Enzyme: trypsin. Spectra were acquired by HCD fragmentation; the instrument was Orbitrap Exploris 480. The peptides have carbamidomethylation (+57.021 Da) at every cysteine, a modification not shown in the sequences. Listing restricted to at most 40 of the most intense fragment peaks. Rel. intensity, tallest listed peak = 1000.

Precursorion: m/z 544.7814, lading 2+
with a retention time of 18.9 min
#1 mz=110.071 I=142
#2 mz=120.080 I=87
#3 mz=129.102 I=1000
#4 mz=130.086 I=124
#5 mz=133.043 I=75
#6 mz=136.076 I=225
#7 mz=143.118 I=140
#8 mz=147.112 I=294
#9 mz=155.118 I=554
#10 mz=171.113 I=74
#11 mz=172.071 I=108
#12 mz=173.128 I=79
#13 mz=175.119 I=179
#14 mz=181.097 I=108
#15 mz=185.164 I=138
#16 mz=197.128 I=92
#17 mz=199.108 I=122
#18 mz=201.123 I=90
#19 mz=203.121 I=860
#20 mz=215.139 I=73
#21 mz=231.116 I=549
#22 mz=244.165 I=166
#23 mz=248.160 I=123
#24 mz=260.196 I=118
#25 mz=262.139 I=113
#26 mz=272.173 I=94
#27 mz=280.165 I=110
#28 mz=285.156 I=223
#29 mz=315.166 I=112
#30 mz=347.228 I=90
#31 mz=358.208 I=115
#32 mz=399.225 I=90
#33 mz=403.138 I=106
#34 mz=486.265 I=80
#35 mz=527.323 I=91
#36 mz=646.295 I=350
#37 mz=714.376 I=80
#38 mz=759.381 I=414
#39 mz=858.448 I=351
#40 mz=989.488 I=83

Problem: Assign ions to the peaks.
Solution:
y1 147.112
y2 244.165
y3 358.208
y4 486.265
y5 646.295
y6 759.381
y7 858.448
y8 989.488
b2 231.116
y1-H2O 129.102
y1-NH3 130.086
a2 203.121
CQN internal 403.138
immonium C(cam) 133.043

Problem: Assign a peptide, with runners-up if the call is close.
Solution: VMVICQNPK [very strong, 99%]

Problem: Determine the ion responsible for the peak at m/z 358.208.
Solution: Identity of m/z 358.208: y3 - the last 3 residues (NPK), charge 1+.

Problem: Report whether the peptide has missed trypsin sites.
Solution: No site was missed.

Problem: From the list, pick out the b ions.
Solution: b2.